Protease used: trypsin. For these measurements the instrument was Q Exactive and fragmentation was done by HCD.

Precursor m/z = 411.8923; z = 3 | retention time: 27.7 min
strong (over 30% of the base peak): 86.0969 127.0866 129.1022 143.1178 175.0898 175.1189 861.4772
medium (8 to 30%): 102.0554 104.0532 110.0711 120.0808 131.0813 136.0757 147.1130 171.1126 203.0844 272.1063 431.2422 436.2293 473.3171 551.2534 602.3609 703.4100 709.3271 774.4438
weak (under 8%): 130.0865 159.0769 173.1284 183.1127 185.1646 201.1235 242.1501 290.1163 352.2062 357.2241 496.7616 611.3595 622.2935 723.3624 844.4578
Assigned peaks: 175.12: y1, 473.32: y4, 602.36: y5, 703.41: y6, 352.21: y6(2+), 774.44: y7, 861.48: y8, 431.24: y8(2+), 496.76: y9(2+), 171.11: b2, 242.15: b3, 844.46: y8-17, 143.12: a2, 131.08: SA-28 internal, 159.08: SA internal, 175.09: AM-28 internal, 203.08: AM internal, 272.11: AMS-18 internal, 290.12: AMS internal, 86.10: L/I immonium, 102.06: E immonium, 104.05: M immonium
Rank 1: AVAMSATEGLKR
Estimated confidence: 0.99
Other candidates: nothing close
Modifications: none
Share of listed intensity explained: 68%
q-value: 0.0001
Neutral mass: 1232.655 Da
Residues whose order the peaks leave open: A1-V2, G9-K11